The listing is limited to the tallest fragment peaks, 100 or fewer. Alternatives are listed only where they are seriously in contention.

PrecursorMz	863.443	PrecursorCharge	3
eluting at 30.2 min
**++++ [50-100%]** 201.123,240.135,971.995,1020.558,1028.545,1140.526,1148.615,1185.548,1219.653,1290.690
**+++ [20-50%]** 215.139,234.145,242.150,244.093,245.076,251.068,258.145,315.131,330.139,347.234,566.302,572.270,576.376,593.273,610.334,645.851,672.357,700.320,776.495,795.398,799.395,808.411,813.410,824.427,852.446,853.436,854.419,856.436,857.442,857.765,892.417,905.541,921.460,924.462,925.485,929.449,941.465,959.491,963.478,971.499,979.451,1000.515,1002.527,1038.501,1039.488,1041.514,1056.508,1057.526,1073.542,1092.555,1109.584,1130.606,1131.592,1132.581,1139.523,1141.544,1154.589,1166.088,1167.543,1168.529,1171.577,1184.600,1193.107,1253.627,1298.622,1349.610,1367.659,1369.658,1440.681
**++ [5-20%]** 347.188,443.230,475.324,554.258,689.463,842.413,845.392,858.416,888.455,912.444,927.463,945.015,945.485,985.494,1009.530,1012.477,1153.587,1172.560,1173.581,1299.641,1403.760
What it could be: {"EKNAEQLQDELAAQDESITKLSK": 0.99}
PTMs: none
Calculated mass: 2587.2977 Da
Cleavages seen: 19 of 22
Protein: Myosin motor domain-containing protein (pdam_00004233, A0A3M6UH47)
Residues: 958-980
Measured neutral mass: 2587.307 Da
Order not shown by the fragments: E1-K2, N3-A4, S22-K23
Labelled peaks: 201.123 internal-SI, 215.139 internal-IT, 234.145 y2, 240.135 b2-H2O, 242.150 internal-QL, 244.093 internal-QD, 245.076 internal-DE, 258.145 b2, 315.131 internal-NAE, 347.234 y3, 443.230 b4, 475.324 y4, 554.258 b5-H2O, 566.302 y10-NH3++, 572.270 b5, 576.376 y5, 593.273 b10++, 610.334 y11++, 645.851 y12++, 689.463 y6, 700.320 b6, 776.495 y7, 795.398 b7-H2O, 813.410 b7, 824.427 y15++, 857.442 precursor-H2O+++, 857.765 precursor-NH3+++, 888.455 y16++, 905.541 y8, 941.465 b8, 945.015 y17++, 1000.515 y18-NH3++, 1002.527 y9-H2O, 1020.558 y9, 1038.501 b9-H2O, 1039.488 b9-NH3, 1056.508 b9, 1073.542 y19++, 1130.606 y10-H2O, 1131.592 y10-NH3, 1148.615 y10, 1166.088 y21++, 1167.543 b10-H2O, 1168.529 b10-NH3, 1185.548 b10, 1219.653 y11, 1290.690 y12, 1298.622 b11, 1369.658 b12, 1403.760 y13, 1440.681 b13

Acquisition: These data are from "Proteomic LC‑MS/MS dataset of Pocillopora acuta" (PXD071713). Biological source: Pocillopora acuta. Conditions of this sample: material: whole larvae (pool of 10); time: planula larva. Digestion of the proteins employed trypsin. Which instrument and fragmentation? Q Exactive HF and HCD.